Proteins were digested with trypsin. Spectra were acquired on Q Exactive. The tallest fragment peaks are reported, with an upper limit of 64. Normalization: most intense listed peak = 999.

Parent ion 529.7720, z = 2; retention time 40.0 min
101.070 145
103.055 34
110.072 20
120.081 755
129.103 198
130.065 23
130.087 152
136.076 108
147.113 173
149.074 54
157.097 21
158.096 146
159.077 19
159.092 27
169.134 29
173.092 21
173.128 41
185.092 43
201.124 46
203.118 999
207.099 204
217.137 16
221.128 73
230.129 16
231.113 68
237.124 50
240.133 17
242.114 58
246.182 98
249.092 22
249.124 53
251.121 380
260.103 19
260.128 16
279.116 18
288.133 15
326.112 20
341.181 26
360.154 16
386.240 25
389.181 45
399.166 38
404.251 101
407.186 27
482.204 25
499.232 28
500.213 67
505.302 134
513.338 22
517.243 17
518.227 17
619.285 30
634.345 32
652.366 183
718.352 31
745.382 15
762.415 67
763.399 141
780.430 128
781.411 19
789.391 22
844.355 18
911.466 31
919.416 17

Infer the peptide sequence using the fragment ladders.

In neutral form, the 2+ precursor at m/z 529.7720 has a mass of 1057.529 Da.

y ions in order from the C-terminus, measured from water plus a proton (19.018):
y1 147.113: +128.095 = K
y2 246.182: +99.069 = V
y4 404.251: +158.069 = a gap, perhaps A + S, or G + T
y5 505.302: +101.051 = T
y6 652.366: +147.064 = F
y7 780.430: +128.064 = Q
y8 911.466: +131.036 = M
Between the last y ion and the whole peptide (MH+): 147.07 = F

Putting the steps together: FMQFT(158.069 Da)VK. This is not a full sequence.

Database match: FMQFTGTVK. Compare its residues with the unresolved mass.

158.069 = GT (calculated 158.069)
Peptide mass: 1057.527 Da (calculated).

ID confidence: 0.99
Fragment ions: imm. Q (101.070) | imm. F (120.081) | y1-H2O (129.103) | y1-NH3 (130.087) | y1 (147.113) | int TG (159.077) | int TV-CO (173.128) | int TV (201.124) | int FT-CO (221.128) | int FT-H2O (231.113) | y2 (246.182) | int FT (249.124) | a2 (251.121) | b2 (279.116) | y4-H2O (386.240) | y4 (404.251) | y5 (505.302) | y6 (652.366) | y7-H2O (762.415) | y7-NH3 (763.399) | y7 (780.430) | y8 (911.466)